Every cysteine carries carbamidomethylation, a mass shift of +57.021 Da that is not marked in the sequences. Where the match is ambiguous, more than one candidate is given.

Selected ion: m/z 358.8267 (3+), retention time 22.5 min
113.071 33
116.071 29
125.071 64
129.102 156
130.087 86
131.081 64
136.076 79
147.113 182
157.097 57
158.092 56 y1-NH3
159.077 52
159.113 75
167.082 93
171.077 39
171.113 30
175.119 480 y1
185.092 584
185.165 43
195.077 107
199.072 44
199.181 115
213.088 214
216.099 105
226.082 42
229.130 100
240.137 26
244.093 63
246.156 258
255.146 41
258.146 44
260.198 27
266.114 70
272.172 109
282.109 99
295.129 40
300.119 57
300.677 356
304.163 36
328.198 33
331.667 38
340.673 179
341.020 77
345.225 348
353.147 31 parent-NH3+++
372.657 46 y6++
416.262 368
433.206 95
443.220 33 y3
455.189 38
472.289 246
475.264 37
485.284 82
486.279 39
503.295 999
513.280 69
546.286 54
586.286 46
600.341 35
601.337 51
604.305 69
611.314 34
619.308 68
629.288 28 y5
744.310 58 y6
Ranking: {"GSSVDADHMR": "90%"}
Modifications: none
Chemical formula: C41H67N15O17S
Mass error: +2.1 ppm
Cleavages seen: 4 of 9
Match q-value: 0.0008
Precursor neutral mass: 1073.458 Da
Order taken from the database: G1-V4, A6-D7, H8-M9

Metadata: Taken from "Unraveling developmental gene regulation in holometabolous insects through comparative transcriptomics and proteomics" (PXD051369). The sample material stems from Bombyx mori. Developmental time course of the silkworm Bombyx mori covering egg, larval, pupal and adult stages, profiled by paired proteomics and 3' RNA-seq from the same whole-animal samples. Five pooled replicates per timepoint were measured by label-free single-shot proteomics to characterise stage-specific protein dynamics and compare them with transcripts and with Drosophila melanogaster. Sample conditions: material: whole animal; time: pupa, day 3 post-pupation; stage: pupa. Protease for the digest: trypsin. Recorded with HCD fragmentation (instrument: Orbitrap Exploris 480).